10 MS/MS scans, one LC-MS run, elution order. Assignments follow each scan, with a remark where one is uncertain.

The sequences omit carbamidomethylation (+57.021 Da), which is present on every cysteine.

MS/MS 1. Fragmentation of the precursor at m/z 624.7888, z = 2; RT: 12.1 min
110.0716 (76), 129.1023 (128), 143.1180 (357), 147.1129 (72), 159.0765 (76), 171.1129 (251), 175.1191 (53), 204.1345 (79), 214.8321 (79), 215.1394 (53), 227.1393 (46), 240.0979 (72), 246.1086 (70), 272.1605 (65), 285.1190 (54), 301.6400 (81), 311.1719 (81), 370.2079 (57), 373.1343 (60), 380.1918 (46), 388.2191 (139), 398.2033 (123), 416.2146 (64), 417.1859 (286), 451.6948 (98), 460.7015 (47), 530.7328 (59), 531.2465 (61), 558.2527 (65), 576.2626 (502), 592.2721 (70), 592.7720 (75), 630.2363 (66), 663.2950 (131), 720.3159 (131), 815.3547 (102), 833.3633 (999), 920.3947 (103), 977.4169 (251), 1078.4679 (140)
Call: GLTGSP[+15.9949]GSP[+15.9949]GSDGK (likely)
Neutral mass: 1247.563 Da
Matched peaks:
y9	833.3633
y6	576.2626
a2	143.1180
y9++	417.1859
y11	977.4169
b2	171.1129
y12	1078.4679
a5	388.2191
y8	720.3159
y7	663.2950
y1-H2O	129.1023
b5-H2O	398.2033
y10	920.3947
y9-H2O	815.3547
y10-H2O++	451.6948
b4-H2O	311.1719
y2	204.1345
internal TG	159.0765
y1	147.1129
internal TGS	246.1086
y6-H2O	558.2527
b3	272.1605
b5	416.2146
internal P[+15.9949]GSD	373.1343
y12-H2O++	530.7328
internal LT	215.1394
y10++	460.7015

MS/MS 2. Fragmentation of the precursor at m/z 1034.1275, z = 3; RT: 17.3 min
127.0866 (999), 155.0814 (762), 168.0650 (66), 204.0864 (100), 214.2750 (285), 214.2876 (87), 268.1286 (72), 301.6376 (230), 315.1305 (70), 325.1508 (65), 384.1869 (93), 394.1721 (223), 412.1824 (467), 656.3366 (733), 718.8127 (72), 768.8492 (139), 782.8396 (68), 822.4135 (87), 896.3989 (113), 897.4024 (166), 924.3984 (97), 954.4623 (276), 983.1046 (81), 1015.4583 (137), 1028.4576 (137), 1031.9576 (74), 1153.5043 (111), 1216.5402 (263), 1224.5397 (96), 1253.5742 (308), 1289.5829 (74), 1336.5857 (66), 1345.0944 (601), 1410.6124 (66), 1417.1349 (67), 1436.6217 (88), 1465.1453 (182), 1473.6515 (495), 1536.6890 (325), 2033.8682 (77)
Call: GPP[+15.9949]GSP[+15.9949]GSP[+15.9949]GAQGFQGHPGEP[+15.9949]GEP[+15.9949]GQP[+15.9949]GPAGNK (long shot)
Neutral mass: 3099.361 Da
Matched peaks:
a2	127.0866
b2	155.0814
y7	656.3366
y28++	1345.0944
y31++	1473.6515
b5	412.1824
y16	1536.6890
y13	1253.5742
y10	954.4623
y25++	1216.5402
b5-H2O	394.1721
y31-NH3++	1465.1453
y16++	768.8492
prec-NH3+++	1028.4576
b20++	924.3984
y8-NH3++	384.1869
y21++	1031.9576
b3	268.1286
internal GSP[+15.9949]G	315.1305
b17++	782.8396
y28-NH3++	1336.5857
b4	325.1508

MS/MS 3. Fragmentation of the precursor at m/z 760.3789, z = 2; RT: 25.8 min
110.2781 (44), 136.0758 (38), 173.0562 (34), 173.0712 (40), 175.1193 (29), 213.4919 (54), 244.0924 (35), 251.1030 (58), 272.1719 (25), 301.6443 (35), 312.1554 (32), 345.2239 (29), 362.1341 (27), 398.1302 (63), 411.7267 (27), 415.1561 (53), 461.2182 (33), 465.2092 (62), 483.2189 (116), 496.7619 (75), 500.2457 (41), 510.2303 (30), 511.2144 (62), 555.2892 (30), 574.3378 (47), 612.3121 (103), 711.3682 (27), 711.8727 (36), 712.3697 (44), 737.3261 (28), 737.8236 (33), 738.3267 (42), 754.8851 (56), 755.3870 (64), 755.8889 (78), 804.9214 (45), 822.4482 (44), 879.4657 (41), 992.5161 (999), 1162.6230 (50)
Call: DGANGLP[+15.9949]GPIGP[+15.9949]P[+15.9949]GPR (likely) / DGANGLP[+15.9949]GPIGPP[+15.9949]GP[+15.9949]R (long shot)
These differ only in where the modification sits.
Neutral mass: 1518.743 Da
Matched peaks, taking the likeliest candidate:
y10	992.5161
y6	612.3121
y10++	496.7619
b5-NH3	398.1302
b6-NH3	511.2144
b5	415.1561
y12	1162.6230
y8	822.4482
y9	879.4657
b3	244.0924
b2	173.0562
y5	555.2892
b6-H2O	510.2303
y1	175.1193
y8++	411.7267
y2	272.1719

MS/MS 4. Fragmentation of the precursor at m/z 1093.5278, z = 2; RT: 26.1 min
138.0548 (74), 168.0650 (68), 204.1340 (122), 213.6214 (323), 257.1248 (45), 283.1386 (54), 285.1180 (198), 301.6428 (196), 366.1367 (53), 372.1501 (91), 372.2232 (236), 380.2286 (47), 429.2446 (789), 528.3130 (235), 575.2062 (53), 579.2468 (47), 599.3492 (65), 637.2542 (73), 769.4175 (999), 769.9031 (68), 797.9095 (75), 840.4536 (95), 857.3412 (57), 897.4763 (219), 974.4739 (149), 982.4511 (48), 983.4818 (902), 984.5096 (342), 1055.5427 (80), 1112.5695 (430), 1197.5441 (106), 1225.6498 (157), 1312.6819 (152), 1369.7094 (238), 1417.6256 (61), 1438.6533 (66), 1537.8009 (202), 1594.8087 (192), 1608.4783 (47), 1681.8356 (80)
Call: GYP[+15.9949]GNSGPAGSLGASGAP[+15.9949]GAVGPAGK (likely)
Neutral mass: 2185.041 Da
Matched peaks:
y9	769.4175
y24++	983.4818
y5	429.2446
y14	1112.5695
y12	984.5096
y17	1369.7094
y4	372.2232
y6	528.3130
y11	897.4763
y19	1537.8009
internal P[+15.9949]GN	285.1180
y20	1594.8087
y15	1225.6498
y16	1312.6819
y24-H2O++	974.4739
y2	204.1340
y10	840.4536
internal P[+15.9949]GNS	372.1501
y21	1681.8356
y13	1055.5427
y20++	797.9095
y7	599.3492
b17	1417.6256
b10-NH3	857.3412
internal GPAG	283.1386
b6-NH3	575.2062

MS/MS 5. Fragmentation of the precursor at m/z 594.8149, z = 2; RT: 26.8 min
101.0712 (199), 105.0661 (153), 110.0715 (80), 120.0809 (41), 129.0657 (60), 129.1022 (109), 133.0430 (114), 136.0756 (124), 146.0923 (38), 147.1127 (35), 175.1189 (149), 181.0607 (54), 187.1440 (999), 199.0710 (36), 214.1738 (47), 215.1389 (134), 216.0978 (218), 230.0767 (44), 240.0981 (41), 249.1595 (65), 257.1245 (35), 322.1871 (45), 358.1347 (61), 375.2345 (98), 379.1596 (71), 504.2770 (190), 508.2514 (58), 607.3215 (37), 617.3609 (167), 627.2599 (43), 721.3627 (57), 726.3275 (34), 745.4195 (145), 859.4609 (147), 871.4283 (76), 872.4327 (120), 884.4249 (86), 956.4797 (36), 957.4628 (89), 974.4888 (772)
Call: TLN[+0.9840]NQIESIR (near certain)
Elemental formula: C49H85N15O19
Calculated monoisotopic mass: 1187.6146 Da
Explained intensity: 63%
Neutral mass: 1187.615 Da
Matched peaks:
a2	187.1440
y8	974.4888
Imm-Q	101.0712
y4	504.2770
y5	617.3609
y1	175.1189
y7	859.4609
y6	745.4195
b2	215.1389
y3	375.2345
y8-NH3	957.4628
internal N[+0.9840]NQ	358.1347
internal N[+0.9840]N	230.0767
y8-H2O	956.4797

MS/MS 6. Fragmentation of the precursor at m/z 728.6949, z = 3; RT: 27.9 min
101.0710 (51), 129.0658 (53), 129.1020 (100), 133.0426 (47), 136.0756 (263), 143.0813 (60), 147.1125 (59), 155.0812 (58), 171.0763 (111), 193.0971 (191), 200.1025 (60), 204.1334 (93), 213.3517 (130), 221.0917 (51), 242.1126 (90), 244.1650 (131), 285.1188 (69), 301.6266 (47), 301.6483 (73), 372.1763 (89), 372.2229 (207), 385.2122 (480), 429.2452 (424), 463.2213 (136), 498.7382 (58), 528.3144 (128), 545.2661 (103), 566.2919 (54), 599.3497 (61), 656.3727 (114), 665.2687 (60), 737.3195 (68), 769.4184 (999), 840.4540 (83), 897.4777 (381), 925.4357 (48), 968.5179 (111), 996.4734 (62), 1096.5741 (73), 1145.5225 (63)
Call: GYP[+15.9949]GNTGPAGSLGAAGAP[+15.9949]GAVGPAGK (toss-up)
Neutral mass: 2183.063 Da
Matched peaks:
y9	769.4184
y9++	385.2122
y5	429.2452
y11	897.4777
Imm-Y	136.0756
y4	372.2229
a2	193.0971
y6	528.3144
y8	656.3727
internal P[+15.9949]G	171.0763
y12	968.5179
y1-H2O	129.1020
y2	204.1334
internal GAP[+15.9949]	242.1126
y10	840.4540
y14	1096.5741
internal P[+15.9949]GN	285.1188
b13	1145.5225
y7	599.3497
internal GAA	200.1025
internal AA	143.0813
y1	147.1125
internal GP	155.0812
internal AG	129.0658
b2	221.0917
internal AG-CO	101.0710

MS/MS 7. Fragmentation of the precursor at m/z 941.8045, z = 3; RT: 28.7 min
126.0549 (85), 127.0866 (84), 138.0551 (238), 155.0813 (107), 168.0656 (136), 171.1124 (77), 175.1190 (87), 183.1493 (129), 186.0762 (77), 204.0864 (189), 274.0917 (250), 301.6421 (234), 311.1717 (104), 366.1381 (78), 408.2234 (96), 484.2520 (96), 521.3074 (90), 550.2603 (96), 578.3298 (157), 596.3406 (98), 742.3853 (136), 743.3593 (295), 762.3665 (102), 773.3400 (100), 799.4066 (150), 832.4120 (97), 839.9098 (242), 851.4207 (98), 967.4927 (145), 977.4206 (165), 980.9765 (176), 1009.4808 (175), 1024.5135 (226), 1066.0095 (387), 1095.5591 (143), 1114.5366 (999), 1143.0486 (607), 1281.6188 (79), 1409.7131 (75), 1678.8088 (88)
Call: GLTGPIGPP[+15.9949]GPGGAPGDKGEAGPAGPAGP[+15.9949]TGAR (long shot) / GLTGPIGPP[+15.9949]GPGGAPGDKGEAGPAGP[+15.9949]AGPTGAR (long shot)
These differ only in where the modification sits.
Neutral mass: 2822.392 Da
Matched peaks, taking the likeliest candidate:
y26++	1114.5366
y27++	1143.0486
y25++	1066.0095
y19++	839.9098
y12	1024.5135
y23++	980.9765
y24++	1009.4808
b7-H2O	578.3298
y9	799.4066
y11	967.4927
y13	1095.5591
y8	742.3853
internal GP	155.0813
b4-H2O	311.1717
y30+++	851.4207
b7	596.3406
y11++	484.2520
b5-H2O	408.2234
b6-H2O	521.3074
y19	1678.8088
y1	175.1190
internal GP-CO	127.0866
y15	1281.6188
b2	171.1124
y16	1409.7131

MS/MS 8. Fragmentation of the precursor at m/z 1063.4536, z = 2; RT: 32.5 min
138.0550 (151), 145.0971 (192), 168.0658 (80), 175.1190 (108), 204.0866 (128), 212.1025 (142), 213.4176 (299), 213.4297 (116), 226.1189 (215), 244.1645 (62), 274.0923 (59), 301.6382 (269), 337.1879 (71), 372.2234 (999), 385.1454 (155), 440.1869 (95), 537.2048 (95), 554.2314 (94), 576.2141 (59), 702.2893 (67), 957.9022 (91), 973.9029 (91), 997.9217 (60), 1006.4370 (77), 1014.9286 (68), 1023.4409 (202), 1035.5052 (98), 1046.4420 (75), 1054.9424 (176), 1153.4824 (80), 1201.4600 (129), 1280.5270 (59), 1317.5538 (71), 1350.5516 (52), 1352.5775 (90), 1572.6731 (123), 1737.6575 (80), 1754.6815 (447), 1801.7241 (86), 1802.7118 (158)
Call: NPNNNPTGPWCYTTDPQK plus a sodium ion in place of a proton (+21.982 Da), site not determined (toss-up)
Neutral mass: 2124.893 Da
Matched peaks:
y3	372.2234
b15	1754.6815
internal PQ	226.1189
prec-NH3++	1054.9424
b2	212.1025
y13	1572.6731
b4	440.1869
b5-NH3	537.2048
b5	554.2314
y16++	957.9022
b15-NH3	1737.6575
y17++	1006.4370
y10	1317.5538
y17-NH3++	997.9217

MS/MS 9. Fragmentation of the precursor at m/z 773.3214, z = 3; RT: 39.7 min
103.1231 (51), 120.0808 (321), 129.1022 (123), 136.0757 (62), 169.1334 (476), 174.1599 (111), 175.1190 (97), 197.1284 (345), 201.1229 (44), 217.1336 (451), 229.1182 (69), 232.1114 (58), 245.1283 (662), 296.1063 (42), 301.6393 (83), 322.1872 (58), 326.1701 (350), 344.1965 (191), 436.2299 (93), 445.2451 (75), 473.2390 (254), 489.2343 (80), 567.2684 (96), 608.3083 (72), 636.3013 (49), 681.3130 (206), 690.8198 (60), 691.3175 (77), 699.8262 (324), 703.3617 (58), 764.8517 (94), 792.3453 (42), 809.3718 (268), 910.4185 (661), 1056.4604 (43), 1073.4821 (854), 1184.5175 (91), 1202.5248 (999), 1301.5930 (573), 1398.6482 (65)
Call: CVTFSYGGCQGN[+0.9840]GNQFYTEK (toss-up) / CVTFSYGGCQGNGN[+0.9840]QFYTEK (long shot)
Neutral mass: 2316.942 Da
Matched peaks, taking the likeliest candidate:
Imm-F	120.0808
y1-H2O	129.1022
Imm-Y	136.0757
a2	232.1114

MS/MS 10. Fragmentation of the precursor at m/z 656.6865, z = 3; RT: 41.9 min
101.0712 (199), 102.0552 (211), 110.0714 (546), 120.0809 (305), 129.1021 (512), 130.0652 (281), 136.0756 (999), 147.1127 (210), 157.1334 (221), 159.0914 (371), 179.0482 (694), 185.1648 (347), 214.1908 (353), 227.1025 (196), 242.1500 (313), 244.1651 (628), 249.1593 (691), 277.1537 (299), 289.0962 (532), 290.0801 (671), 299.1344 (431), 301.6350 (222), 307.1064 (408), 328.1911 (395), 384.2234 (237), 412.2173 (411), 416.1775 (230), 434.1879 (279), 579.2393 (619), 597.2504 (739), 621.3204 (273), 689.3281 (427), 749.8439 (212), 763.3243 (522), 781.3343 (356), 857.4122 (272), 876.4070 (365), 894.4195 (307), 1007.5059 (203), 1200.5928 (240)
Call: LYLSHN[+0.9840]QLTEIPSNLPK (toss-up) / LYLSHNQ[+0.9840]LTEIPSNLPK (long shot)
These differ only in where the modification sits.
Neutral mass: 1967.038 Da
Matched peaks, taking the likeliest candidate:
Imm-Y	136.0756
a2	249.1593
y2	244.1651
Imm-H	110.0714
y1-H2O	129.1021
internal PSN	299.1344
internal IPSN	412.2173
y6++	328.1911
b2	277.1537
b7	857.4122
b10	1200.5928
Imm-E	102.0552
y1	147.1127
Imm-Q	101.0712

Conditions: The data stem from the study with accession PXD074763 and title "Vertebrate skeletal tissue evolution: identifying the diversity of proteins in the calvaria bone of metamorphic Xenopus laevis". Sampled organism(s): Xenopus laevis. Stage NF60 calvaria cleaned with collagenase/trypsin and dried, chondroitinase-treated, then extracted sequentially with 4 M guanidine (E1) and 0.5 M EDTA (E2). SP3 cleanup and trypsin digestion, reversed-phase nanoLC on UltiMate 3000 with Q Exactive HF-X, HCD. The sample: material: calvaria bone (frontoparietal); time: stage NF60 (metamorphic tadpole). Enzymatic digestion was performed using trypsin. Which instrument and fragmentation? Q Exactive HF-X and HCD.